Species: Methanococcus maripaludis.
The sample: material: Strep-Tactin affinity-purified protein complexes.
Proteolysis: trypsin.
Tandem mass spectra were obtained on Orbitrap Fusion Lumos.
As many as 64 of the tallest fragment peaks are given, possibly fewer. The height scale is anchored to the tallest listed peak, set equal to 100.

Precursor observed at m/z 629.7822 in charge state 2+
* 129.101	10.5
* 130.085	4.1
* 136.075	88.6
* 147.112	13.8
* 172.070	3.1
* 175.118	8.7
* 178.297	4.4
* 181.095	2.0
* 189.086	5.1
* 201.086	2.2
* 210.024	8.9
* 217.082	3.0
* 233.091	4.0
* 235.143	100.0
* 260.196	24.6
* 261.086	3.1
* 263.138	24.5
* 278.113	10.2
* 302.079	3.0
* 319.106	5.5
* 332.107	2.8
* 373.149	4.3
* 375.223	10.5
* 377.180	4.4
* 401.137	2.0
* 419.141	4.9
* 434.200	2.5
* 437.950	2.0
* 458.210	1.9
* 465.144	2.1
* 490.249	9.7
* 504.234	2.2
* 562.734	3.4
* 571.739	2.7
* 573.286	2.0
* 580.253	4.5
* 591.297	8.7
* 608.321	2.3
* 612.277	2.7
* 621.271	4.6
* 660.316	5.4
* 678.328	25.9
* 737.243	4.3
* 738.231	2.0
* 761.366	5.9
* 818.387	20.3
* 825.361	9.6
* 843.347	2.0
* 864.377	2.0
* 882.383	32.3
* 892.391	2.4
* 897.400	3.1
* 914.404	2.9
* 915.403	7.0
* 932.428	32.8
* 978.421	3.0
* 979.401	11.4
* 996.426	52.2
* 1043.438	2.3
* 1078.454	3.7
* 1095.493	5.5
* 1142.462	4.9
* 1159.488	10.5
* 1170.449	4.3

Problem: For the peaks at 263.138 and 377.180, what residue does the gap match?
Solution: Peak-to-peak difference 114.042; matches asparagine (N), residue mass 114.043.

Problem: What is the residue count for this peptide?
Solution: Its length is 11 residues.

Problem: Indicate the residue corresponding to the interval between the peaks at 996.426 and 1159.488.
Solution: Difference 163.062, in line with tyrosine (Y) (residue mass 163.063).

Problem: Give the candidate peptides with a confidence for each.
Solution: VYNGM[Oxidation]STDDLK
Posterior probability: 99%

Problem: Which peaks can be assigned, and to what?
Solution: 147.112 [y_1]; 260.196 [y_2]; 375.223 [y_3]; 490.249 [y_4]; 591.297 [y_5]; 678.328 [y_6]; 825.361 [y_7]; 882.383 [y_8]; 996.426 [y_9]; 1159.488 [y_10]; 580.253 [y_10++]; 263.138 [b_2]; 377.180 [b_3]; 434.200 [b_4]; 129.101 [y_1-H2O]; 130.085 [y_1-NH3]; 573.286 [y_5-H2O]; 660.316 [y_6-H2O]; 761.366 [y_7-CH4SO]; 818.387 [y_8-CH4SO]; 864.377 [y_8-H2O]; 932.428 [y_9-CH4SO]; 978.421 [y_9-H2O]; 979.401 [y_9-NH3]; 1095.493 [y_10-CH4SO]; 1142.462 [y_10-NH3]; 571.739 [y_10-NH3++]; 235.143 [a_2]; 621.271 [precursor-NH3++]; 172.070 [NG internal]; 189.086 [ST internal]; 217.082 [TD internal]; 278.113 [YN internal]; 319.106 [NGM[Oxidation] internal]; 332.107 [TDD internal]; 419.141 [STDD internal]; 136.075 [Y immonium]

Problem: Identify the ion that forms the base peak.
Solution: For m/z 235.143, the assignment is a_2: the first 2 residues (VY), charge 1+, minus CO.

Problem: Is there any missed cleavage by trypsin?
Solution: The peptide contains none.

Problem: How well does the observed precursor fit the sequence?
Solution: A theoretical m/z of 629.7846 puts the error at -3.9 ppm.